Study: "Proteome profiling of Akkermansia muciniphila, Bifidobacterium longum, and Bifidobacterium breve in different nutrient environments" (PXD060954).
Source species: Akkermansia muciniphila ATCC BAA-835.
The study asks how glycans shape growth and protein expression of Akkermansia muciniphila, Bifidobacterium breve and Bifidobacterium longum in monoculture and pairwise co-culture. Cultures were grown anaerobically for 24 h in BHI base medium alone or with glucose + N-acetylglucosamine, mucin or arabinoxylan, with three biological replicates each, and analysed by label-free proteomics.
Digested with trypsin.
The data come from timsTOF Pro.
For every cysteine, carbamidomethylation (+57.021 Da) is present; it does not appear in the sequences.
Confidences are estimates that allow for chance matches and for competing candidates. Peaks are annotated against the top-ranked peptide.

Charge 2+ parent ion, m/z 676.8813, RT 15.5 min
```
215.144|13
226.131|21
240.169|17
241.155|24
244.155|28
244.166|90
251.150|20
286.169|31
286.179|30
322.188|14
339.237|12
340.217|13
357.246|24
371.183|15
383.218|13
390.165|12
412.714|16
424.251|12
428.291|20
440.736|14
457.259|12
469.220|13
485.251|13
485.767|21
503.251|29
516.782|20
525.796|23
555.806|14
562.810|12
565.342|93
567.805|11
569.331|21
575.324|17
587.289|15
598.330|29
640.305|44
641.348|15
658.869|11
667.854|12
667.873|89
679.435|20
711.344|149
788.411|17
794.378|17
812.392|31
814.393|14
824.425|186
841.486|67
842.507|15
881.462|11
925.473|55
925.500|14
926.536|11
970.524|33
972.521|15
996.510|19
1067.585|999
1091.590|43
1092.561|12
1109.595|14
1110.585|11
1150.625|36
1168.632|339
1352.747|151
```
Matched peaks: 244.166 [y2], 357.246 [y3], 428.291 [y4], 565.342 [y5], 841.486 [y7], 970.524 [y8], 485.767 [y8++], 1067.585 [y9], 1168.632 [y10], 286.179 [b3], 788.411 [b7], 925.473 [b8], 996.510 [b9], 1109.595 [b10], 339.237 [y3-H2O], 340.217 [y3-NH3], 1150.625 [y10-H2O], 1091.590 [b10-H2O], 667.873 [precursor-H2O++], 1352.747 [precursor], 251.150 [internal IH], 322.188 [internal IHA], 390.165 [internal PEY], 485.251 [internal YIHA], 503.251 [internal PEYI], 640.305 [internal PEYIH], 711.344 [internal PEYIHA]
Peptide: ALTPEYIHAIPK
Certainty: 99%
Alternative assignments: n/a
Modifications: none
Elemental formula: C64H101N15O17
Theoretical neutral mass: 1351.7500 Da
Precursor mass error: -1.4 ppm
Protein's organism: Akkermansia muciniphila
Observed mass: 1351.748 Da
Order not fixed by the main ion series: A1-L2, Y6-I7, P11-K12